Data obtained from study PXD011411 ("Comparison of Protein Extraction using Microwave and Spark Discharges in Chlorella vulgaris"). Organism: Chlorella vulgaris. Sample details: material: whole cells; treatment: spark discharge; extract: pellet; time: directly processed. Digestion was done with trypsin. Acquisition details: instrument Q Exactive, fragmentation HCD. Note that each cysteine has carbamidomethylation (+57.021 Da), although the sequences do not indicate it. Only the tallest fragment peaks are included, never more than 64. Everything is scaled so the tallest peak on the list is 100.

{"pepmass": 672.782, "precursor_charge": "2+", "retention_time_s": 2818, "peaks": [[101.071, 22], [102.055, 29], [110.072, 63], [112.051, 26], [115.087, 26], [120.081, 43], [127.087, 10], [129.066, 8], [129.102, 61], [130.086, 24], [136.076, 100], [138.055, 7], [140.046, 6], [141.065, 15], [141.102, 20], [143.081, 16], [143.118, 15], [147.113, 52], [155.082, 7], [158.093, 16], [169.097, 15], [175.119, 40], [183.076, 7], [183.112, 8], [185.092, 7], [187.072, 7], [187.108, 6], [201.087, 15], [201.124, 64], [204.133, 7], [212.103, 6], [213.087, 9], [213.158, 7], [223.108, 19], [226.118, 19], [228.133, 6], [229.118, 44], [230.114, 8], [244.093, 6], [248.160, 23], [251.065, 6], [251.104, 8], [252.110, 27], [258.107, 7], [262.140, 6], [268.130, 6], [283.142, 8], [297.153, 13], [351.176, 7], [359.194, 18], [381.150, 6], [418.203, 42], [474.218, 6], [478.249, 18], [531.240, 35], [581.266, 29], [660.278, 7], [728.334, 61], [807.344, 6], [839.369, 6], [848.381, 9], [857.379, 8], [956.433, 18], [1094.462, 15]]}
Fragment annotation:
| m/z | ion |
|---|---|
| 147.113 | y1 +K |
| 262.140 | y2 +D |
| 474.218 | y4 +PD |
| 531.240 | y5 +G |
| 660.278 | y6 +E |
| 807.344 | y7 +F |
| 1094.462 | y10 +GTE |
| 251.104 | b2 +YS |
| 129.102 | y1-H2O |
| 130.086 | y1-NH3 |
| 223.108 | a2 |
| 102.055 | immonium E |
| 120.081 | immonium F |
| 136.076 | immonium Y |
Proposed peptide: YSGTEFEGPDDK, probability 0.99
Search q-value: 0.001
Source protein: 20 kDa chaperonin, chloroplastic (D9Q98_007486, A0A9D4TLB1)
Residues: 199-210
Protein's organism: Chlorella vulgaris
Measured neutral mass: 1343.549 Da